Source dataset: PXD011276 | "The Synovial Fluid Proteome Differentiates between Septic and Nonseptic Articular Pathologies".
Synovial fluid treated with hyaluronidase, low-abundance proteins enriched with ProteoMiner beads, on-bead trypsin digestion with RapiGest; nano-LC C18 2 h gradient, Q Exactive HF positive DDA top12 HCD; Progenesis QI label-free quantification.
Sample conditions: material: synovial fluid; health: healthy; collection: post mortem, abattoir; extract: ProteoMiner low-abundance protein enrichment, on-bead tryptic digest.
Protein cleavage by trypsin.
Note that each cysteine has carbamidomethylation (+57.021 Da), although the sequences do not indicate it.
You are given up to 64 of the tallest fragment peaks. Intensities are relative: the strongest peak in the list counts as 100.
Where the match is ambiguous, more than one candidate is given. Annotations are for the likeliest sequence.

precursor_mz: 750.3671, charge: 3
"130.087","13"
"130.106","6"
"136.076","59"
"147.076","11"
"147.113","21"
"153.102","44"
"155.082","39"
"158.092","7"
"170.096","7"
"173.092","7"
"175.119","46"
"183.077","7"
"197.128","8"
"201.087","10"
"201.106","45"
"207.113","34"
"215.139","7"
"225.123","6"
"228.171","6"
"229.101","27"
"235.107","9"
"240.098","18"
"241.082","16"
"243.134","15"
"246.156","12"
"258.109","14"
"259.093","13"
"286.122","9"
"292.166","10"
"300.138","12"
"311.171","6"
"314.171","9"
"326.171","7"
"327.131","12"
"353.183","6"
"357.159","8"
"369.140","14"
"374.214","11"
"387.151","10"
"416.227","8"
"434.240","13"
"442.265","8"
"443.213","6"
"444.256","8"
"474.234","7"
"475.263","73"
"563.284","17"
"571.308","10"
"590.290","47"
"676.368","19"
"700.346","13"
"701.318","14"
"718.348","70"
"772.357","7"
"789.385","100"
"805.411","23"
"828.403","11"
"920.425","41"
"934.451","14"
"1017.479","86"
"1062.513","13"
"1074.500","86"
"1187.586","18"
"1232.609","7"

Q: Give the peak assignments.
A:
- y_7, 789.385
- y_10, 1074.500
- y_9, 1017.479
- y_4, 475.263
- y_6, 718.348
- imm(Y), 136.076
- y_5, 590.290
- y_1, 175.119
- internal-PM-CO, 201.106
- y_8, 920.425
- internal-GP, 155.082
- a_2, 207.113
- internal-PM, 229.101
- b_7, 805.411
- b_6, 676.368
- internal-EQ-H2O, 240.098
- y_11, 1187.586
- b_5, 563.284
- internal-EE-H2O, 241.082
- internal-EL, 243.134
- y_6-NH3, 701.318
- internal-EEQ-H2O, 369.140
- internal-EQ, 258.109
- b_8, 934.451
- internal-EE, 259.093
- b_9, 1062.513
- b_4, 434.240
- internal-PMA, 300.138
- y_2, 246.156
- y_3, 374.214
- internal-YK, 292.166
- internal-EEQ, 387.151
- internal-AE, 201.087
- internal-AEL, 314.171
- b_2, 235.107
- internal-GPM, 286.122
- internal-KAEL, 442.265
- b_4-H2O, 416.227
- internal-GPMA, 357.159
- internal-AE-CO, 173.092
- y_1-NH3, 158.092
- b_11, 1232.609
- internal-EL-CO, 215.139
- internal-AE-H2O, 183.077
- y_7-NH3, 772.357
- internal-EL-H2O, 225.123
- internal-AELE, 443.213

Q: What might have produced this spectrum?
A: AYKAELEEQLGPMAQDTQAR
Estimated confidence: high